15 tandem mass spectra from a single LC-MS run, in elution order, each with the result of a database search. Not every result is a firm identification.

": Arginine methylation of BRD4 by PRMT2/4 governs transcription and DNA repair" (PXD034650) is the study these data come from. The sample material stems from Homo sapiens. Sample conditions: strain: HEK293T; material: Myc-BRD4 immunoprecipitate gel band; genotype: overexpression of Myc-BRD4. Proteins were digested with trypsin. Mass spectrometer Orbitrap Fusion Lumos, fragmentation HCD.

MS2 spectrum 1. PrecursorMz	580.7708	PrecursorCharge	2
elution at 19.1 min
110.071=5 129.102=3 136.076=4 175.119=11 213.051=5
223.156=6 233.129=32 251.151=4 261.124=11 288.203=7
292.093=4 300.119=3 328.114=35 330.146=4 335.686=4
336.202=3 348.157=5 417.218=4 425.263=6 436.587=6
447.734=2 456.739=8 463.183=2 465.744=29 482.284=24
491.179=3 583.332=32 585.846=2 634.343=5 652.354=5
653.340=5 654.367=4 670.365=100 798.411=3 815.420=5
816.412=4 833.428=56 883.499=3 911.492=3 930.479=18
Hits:
- (fo)-SDPYSTGHLR	85%
- S(fo)DPYSTGHLR	5%
Mods: formylation on the N-terminus
Observed mass: 1159.527 Da
Ions assigned, assuming the first: 110.07 imm H, 136.08 imm Y, 175.12 y1, 213.05 b2-H2O, 223.16 internal HL-CO, 233.13 internal PY-CO, 251.15 internal HL, 261.12 internal PY, 288.20 y2, 300.12 a3, 328.11 b3, 330.15 internal PYS-H2O, 335.69 y6²⁺, 348.16 internal PYS, 417.22 y7²⁺, 425.26 y3, 456.74 y8-H2O²⁺, 463.18 a4, 465.74 y8²⁺, 482.28 y4, 491.18 b4, 583.33 y5, 652.35 y6-H2O, 653.34 y6-NH3, 670.37 y6, 815.42 y7-H2O, 833.43 y7, 930.48 y8

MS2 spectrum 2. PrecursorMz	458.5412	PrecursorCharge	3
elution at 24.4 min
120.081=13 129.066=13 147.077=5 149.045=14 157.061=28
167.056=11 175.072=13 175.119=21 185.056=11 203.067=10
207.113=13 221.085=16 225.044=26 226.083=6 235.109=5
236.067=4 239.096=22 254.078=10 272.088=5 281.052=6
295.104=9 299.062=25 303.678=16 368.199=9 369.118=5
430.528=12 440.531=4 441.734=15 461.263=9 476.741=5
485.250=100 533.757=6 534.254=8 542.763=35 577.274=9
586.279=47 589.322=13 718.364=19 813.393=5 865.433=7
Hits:
- (fo)-SSSDSFEQFRR	70%
- SS(fo)SDSFEQFRR	10%
- S(fo)SSDSFEQFRR	10%
Observed mass: 1372.602 Da
Ions assigned, assuming the first: 120.08 imm F, 175.07 a2, 175.12 y1, 185.06 b2-H2O, 203.07 b2, 207.11 internal SF-CO, 235.11 internal SF, 272.09 b3-H2O, 303.68 y4²⁺, 368.20 y5²⁺, 441.73 y6²⁺, 461.26 y3-NH3, 476.74 y7-NH3²⁺, 485.25 y7²⁺, 533.76 y8-H2O²⁺, 534.25 y8-NH3²⁺, 542.76 y8²⁺, 577.27 y9-H2O²⁺, 586.28 y9²⁺, 589.32 y4-NH3, 718.36 y5-NH3, 865.43 y6-NH3

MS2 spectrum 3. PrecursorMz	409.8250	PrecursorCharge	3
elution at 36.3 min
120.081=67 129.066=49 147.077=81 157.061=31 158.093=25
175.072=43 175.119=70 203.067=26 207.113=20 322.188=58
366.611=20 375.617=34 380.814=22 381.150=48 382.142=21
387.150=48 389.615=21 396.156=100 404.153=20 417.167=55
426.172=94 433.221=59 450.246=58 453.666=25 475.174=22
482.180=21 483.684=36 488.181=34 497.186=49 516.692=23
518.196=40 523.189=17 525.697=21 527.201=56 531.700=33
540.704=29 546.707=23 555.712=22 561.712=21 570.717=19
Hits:
- SSSDSFEQFR and a calcium ion in place of two protons (+37.947 Da), position not fixed by the fragments	90%
Observed mass: 1226.453 Da
Ions assigned: 120.08 imm F, 147.08 a2, 157.06 b2-H2O, 158.09 y1-NH3, 175.07 b2, 175.12 y1, 203.07 internal SD, 322.19 y2, 380.81 y9³⁺, 404.15 parent-NH3³⁺, 417.17 y6-H2O²⁺, 426.17 y6²⁺, 433.22 y3-NH3, 450.25 y3, 475.17 y7-NH3²⁺, 483.68 y7²⁺, 518.20 y8-H2O²⁺, 527.20 y8²⁺, 561.71 y9-H2O²⁺, 570.72 y9²⁺

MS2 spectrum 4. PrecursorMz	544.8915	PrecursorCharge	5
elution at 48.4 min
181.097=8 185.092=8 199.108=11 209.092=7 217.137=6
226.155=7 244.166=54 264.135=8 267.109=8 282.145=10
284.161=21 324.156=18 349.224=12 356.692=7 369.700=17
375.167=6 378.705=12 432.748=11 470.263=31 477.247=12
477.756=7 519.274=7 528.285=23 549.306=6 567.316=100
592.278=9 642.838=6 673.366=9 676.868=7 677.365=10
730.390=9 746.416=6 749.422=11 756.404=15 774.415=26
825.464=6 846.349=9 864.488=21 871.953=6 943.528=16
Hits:
- RKADTTTPT(-h2o)TIDPIHEPPSLPPEPK	25%
- RKADTTT(-h2o)PTTIDPIHEPPSLPPEPK	5%
Observed mass: 2719.421 Da
Ions assigned, assuming the first: 181.10 internal PT(-h2o), 185.09 internal T(-h2o)T, 199.11 internal TP, 226.16 y2-H2O, 244.17 y2, 264.14 internal TPT(-h2o)-H2O, 267.11 internal HE, 282.15 internal TPT(-h2o), 284.16 y5²⁺, 324.16 internal EPP, 378.71 b7-H2O²⁺, 432.75 y8²⁺, 470.26 y4, 477.25 internal PIHE, 477.76 b9²⁺, 519.27 b10-H2O²⁺, 528.29 b10²⁺, 549.31 y5-H2O, 567.32 y5, 673.37 b6, 746.42 a7, 749.42 y7-H2O, 756.40 b7-H2O, 774.42 b7, 864.49 y8, 943.53 y9-H2O

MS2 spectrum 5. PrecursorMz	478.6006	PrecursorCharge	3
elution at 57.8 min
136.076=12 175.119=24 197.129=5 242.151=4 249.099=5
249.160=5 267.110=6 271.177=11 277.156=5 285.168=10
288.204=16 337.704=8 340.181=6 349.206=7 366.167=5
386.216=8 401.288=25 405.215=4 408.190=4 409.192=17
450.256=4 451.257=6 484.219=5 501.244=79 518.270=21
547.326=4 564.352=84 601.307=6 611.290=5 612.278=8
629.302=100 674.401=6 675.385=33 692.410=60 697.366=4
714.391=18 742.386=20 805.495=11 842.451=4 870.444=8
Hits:
- RQTN(deam)QLQYLLR	98%
Mods: deamidation on N4
Observed mass: 1432.780 Da
Ions assigned: 136.08 imm Y, 175.12 y1, 242.15 internal QL, 249.16 internal YL-CO, 271.18 y2-NH3, 277.16 internal YL, 285.17 b2, 288.20 y2, 386.22 b3, 401.29 y3, 405.22 internal LQY, 484.22 b4-NH3, 501.24 b4, 547.33 y4-NH3, 564.35 y4, 601.31 a5, 611.29 b5-H2O, 612.28 b5-NH3, 629.30 b5, 675.39 y5-NH3, 692.41 y5, 714.39 a6, 742.39 b6, 805.50 y6, 842.45 a7, 870.44 b7

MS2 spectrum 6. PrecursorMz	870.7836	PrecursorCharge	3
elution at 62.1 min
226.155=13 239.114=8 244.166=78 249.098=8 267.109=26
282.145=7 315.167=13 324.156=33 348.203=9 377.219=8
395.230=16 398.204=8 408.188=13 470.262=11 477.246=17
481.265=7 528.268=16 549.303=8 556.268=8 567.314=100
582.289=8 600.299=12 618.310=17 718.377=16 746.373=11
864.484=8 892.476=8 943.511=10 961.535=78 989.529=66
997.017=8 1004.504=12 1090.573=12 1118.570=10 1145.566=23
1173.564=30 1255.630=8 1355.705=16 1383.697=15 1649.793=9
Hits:
- KADTTTPTTIDPIHEPPS(fo)LPPEPK	10%
- KADTTTPTT(fo)IDPIHEPPSLPPEPK	10%
- KADTTTPT(fo)TIDPIHEPPSLPPEPK	10%
Observed mass: 2609.329 Da
Ions assigned, assuming the first: 226.16 y2-H2O, 239.11 internal HE-CO, 244.17 y2, 249.10 internal HE-H2O, 267.11 internal HE, 315.17 b3, 324.16 internal EPP, 348.20 internal PIH, 398.20 b4-H2O, 470.26 y4, 477.25 internal PIHE, 528.27 internal PTTID, 549.30 y5-H2O, 567.31 y5, 600.30 b6-H2O, 618.31 b6, 892.48 y8, 989.53 y9, 997.02 y18²⁺, 1118.57 y10, 1145.57 b11, 1255.63 y11, 1355.71 b13

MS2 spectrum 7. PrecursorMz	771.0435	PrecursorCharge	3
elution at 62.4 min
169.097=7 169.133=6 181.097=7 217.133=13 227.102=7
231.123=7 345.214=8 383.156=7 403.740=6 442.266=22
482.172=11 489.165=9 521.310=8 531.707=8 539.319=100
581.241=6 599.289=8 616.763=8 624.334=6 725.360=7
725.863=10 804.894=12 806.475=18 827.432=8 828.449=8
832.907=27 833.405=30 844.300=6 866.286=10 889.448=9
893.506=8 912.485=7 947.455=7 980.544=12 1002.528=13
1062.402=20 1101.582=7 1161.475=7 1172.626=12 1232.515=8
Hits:
- M(ox)PDEPEEPVVAVSSPAVPPPTK with a sodium ion in place of a proton (+21.982 Da); the site is not settled	90%
Observed mass: 2310.109 Da
Ions assigned: 169.10 internal PA, 181.10 b2-CH4SO, 227.10 internal EP, 345.21 y3, 403.74 y8²⁺, 442.27 y4, 489.17 b4, 521.31 y5-H2O, 539.32 y5, 806.48 y8, 866.29 b7, 893.51 y9, 980.54 y10, 1062.40 b9, 1161.48 b10, 1232.52 b11

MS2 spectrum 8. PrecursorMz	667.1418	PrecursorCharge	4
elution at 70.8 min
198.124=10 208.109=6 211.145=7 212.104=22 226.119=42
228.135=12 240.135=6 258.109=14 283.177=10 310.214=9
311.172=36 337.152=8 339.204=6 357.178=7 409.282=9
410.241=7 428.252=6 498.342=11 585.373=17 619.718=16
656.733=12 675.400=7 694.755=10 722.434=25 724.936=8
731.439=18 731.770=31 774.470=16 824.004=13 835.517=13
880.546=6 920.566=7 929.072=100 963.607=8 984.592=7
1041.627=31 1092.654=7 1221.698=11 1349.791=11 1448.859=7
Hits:
- (fo)-AASVVQPQPLVVVKEEKIHSPIIR	15%
- AAS(fo)VVQPQPLVVVKEEKIHSPIIR	15%
Observed mass: 2664.538 Da
Ions assigned, assuming the first: 198.12 internal QP-CO, 211.15 internal PL, 226.12 internal QP, 228.14 internal VQ, 258.11 b3, 310.21 internal PLV, 339.20 internal QPL, 357.18 b4, 409.28 internal PLVV, 498.34 y4, 585.37 y5, 619.72 y16³⁺, 675.40 y11²⁺, 694.76 y18³⁺, 722.43 y6, 724.94 y12²⁺, 774.47 y13²⁺, 824.00 y14²⁺, 835.52 y7, 880.55 y15²⁺, 920.57 y16-NH3²⁺, 929.07 y16²⁺, 963.61 y8, 984.59 y17-NH3²⁺, 1041.63 y18²⁺, 1092.65 y9, 1221.70 y10, 1349.79 y11, 1448.86 y12

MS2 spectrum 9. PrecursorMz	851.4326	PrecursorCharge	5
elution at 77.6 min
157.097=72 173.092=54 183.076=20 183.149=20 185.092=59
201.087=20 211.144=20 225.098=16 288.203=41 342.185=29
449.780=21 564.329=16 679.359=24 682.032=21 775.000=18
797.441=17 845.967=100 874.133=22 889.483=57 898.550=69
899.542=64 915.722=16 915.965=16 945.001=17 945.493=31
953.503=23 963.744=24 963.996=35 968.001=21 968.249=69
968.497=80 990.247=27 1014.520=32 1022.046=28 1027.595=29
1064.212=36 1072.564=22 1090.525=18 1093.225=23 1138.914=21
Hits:
- EAPSPLMIHSPQMSQFQSLTHQSPPQQNVQ(deam)PKKQELR	65%
- EAPSPLMIHSPQMSQFQSLTHQSPPQQN(deam)VQPKKQELR	10%
- EAPSPLMIHSPQMSQFQSLTHQSPPQ(deam)QNVQPKKQELR	5%
Observed mass: 4252.127 Da
Ions assigned, assuming the first: 157.10 internal PS-CO, 173.09 a2, 183.08 b2-H2O, 183.15 internal PL-CO, 185.09 internal PS, 201.09 b2, 211.14 internal PL, 225.10 internal HS, 288.20 y2, 342.19 internal PLM, 449.78 y7²⁺, 679.36 internal PLMIHS, 797.44 y13²⁺, 845.97 y14²⁺, 889.48 y15²⁺, 898.55 y7, 945.00 y16-NH3²⁺, 945.49 y24³⁺, 953.50 y16²⁺, 1022.05 y17²⁺, 1027.60 y8, 1064.21 y27³⁺, 1072.56 y18²⁺, 1093.23 y28³⁺, 1138.91 y29³⁺

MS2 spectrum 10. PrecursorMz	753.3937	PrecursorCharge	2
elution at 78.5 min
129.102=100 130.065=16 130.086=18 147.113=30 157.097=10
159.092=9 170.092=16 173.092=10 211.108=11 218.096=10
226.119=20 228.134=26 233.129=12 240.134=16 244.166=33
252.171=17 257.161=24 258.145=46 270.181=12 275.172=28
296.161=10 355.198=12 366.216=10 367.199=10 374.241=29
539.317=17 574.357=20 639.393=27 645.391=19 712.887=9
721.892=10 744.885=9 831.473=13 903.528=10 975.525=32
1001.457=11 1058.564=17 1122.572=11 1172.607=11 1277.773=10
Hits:
- (fo)-IKNM(ox)GSWASLVQK	85%
Mods: formylation on the N-terminus and oxidation on M4
Observed mass: 1504.773 Da
Ions assigned: 129.10 y1-H2O, 130.09 y1-NH3, 147.11 y1, 159.09 imm W, 228.13 internal VQ, 252.17 b2-H2O, 257.16 y2-H2O, 258.15 y2-NH3, 270.18 b2, 275.17 y2, 366.22 b3-H2O, 367.20 b3-NH3, 374.24 y3, 574.36 y5, 645.39 y6, 744.89 parent-NH3²⁺, 831.47 y7, 975.53 y9, 1001.46 b9-H2O, 1058.56 y10-CH4SO, 1122.57 y10, 1172.61 y11-CH4SO

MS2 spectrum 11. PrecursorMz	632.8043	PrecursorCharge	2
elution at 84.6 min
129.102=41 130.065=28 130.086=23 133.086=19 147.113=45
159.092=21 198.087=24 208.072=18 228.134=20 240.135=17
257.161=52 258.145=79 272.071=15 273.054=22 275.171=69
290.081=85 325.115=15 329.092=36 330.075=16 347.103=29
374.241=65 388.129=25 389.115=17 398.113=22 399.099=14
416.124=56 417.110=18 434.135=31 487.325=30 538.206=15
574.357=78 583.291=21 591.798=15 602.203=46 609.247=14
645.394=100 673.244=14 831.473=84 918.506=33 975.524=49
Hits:
- (fo)-NM(ox)GSWASLVQK	90%
Mods: formylation on the N-terminus and oxidation on M2
Observed mass: 1263.594 Da
Ions assigned: 129.10 y1-H2O, 130.09 y1-NH3, 147.11 y1, 159.09 imm W, 228.13 internal VQ, 257.16 y2-H2O, 258.15 y2-NH3, 272.07 b2-H2O, 273.05 b2-NH3, 275.17 y2, 290.08 b2, 329.09 b3-H2O, 330.08 b3-NH3, 347.10 b3, 374.24 y3, 416.12 b4-H2O, 417.11 b4-NH3, 434.14 b4, 487.33 y4, 574.36 y5, 602.20 b5-H2O, 645.39 y6, 673.24 b6-H2O, 831.47 y7, 918.51 y8, 975.52 y9

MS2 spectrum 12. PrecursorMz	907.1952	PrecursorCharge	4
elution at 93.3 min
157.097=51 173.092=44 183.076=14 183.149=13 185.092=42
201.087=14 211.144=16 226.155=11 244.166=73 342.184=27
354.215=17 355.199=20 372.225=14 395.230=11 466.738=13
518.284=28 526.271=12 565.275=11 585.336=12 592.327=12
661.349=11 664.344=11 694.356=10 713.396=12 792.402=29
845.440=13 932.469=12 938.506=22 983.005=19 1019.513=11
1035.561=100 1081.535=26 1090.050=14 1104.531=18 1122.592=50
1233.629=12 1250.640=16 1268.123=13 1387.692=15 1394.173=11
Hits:
- EAPSPLMIHS(fo)PQMSQFQSLTHQSPPQQNVQPK	25%
- EAPS(fo)PLMIHSPQMSQFQSLTHQSPPQQNVQPK	10%
Observed mass: 3624.752 Da
Ions assigned, assuming the first: 157.10 internal PS-CO, 173.09 a2, 183.08 b2-H2O, 183.15 internal PL-CO, 185.09 internal PS, 201.09 b2, 211.14 internal PL, 226.16 y2-H2O, 244.17 y2, 342.18 internal PLM, 354.22 y3-H2O, 355.20 y3-NH3, 372.23 y3, 395.23 internal PSPL, 518.28 y9²⁺, 526.27 internal PSPLM, 565.28 internal PPQQN, 585.34 y5, 592.33 internal PLMIH, 664.34 internal PPQQNV, 694.36 y12²⁺, 713.40 y6, 938.51 y8, 1035.56 y9, 1081.54 y19-NH3²⁺, 1090.05 y19²⁺, 1122.59 y10, 1233.63 y11-NH3, 1250.64 y11, 1268.12 y22²⁺, 1394.17 y24²⁺

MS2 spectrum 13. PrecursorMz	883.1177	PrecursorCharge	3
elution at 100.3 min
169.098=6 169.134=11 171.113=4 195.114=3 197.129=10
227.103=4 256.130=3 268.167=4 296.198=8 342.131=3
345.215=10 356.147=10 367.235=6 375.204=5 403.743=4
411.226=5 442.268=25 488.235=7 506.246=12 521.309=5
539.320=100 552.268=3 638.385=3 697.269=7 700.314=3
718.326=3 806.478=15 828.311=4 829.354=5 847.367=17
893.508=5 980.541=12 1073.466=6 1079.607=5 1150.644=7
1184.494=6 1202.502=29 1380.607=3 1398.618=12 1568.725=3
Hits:
- (fo)-FAKMPDEPEEPVVAVSSPAVPPPTK	85%
Mods: formylation on the N-terminus
Observed mass: 2646.331 Da
Ions assigned: 169.10 internal PA, 169.13 internal PV-CO, 171.11 internal VA, 195.11 internal PP, 197.13 internal PV, 227.10 internal EP, 256.13 internal SPA, 268.17 internal PAV, 296.20 internal PVV, 342.13 internal PDE, 345.22 y3, 356.15 internal EPE, 367.24 internal PVVA, 375.20 b3, 403.74 y8²⁺, 442.27 y4, 488.24 b4-H2O, 506.25 b4, 521.31 y5-H2O, 539.32 y5, 552.27 internal PEEPV, 638.39 y6, 697.27 internal PDEPEE, 700.31 b6-H2O, 718.33 b6, 806.48 y8, 829.35 b7-H2O, 847.37 b7, 893.51 y9, 980.54 y10, 1073.47 b9, 1079.61 y11, 1150.64 y12, 1184.49 b10-H2O, 1202.50 b10, 1380.61 b12-H2O, 1398.62 b12, 1568.73 b14

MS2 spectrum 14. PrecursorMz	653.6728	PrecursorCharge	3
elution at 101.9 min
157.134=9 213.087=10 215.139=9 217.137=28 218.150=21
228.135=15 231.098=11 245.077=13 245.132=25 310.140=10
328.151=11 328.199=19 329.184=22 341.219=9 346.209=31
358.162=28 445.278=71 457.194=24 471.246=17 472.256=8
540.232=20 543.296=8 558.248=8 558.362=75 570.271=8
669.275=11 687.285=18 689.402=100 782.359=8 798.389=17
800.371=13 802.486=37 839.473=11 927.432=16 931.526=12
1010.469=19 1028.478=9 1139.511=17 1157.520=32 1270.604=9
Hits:
- IN(deam)ELPTEETEIMIVQAK	65%
Observed mass: 1957.997 Da
Ions assigned: 213.09 internal TE-H2O, 217.14 internal IM-CO, 218.15 y2, 228.14 internal VQ, 231.10 internal TE, 245.08 internal N(deam)E, 245.13 internal IM, 310.14 internal PTE-H2O, 328.15 internal PTE, 328.20 y3-H2O, 329.18 y3-NH3, 341.22 internal IVQ, 346.21 y3, 358.16 b3, 445.28 y4, 457.19 internal PTEE, 471.25 b4, 558.36 y5, 687.29 internal PTEETE, 689.40 y6, 798.39 b7, 802.49 y7, 927.43 b8, 931.53 y8, 1010.47 b9-H2O, 1028.48 b9, 1139.51 b10-H2O, 1157.52 b10, 1270.60 b11

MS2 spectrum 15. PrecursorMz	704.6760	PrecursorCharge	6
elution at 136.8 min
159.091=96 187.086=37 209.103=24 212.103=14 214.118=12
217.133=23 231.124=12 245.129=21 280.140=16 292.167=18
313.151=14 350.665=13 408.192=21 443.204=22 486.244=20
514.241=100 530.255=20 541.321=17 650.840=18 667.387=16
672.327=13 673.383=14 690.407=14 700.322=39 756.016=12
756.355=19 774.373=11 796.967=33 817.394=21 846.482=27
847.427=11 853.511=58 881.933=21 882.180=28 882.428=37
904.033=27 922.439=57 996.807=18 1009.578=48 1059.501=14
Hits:
- HAAYAWPFYKPVDVEALGLHDYC(triox)DIIKHPMDMSTIK	25%
Observed mass: 4222.012 Da
Ions assigned: 159.09 imm W, 209.10 b2, 217.13 internal PF-CO, 245.13 internal PF, 280.14 b3, 292.17 internal YK, 350.67 b6²⁺, 408.19 internal PFY, 443.20 b4, 486.24 a5, 514.24 b5, 530.26 y9²⁺, 650.84 y11²⁺, 672.33 a6, 700.32 b6, 922.44 y8, 996.81 y26³⁺, 1059.50 y9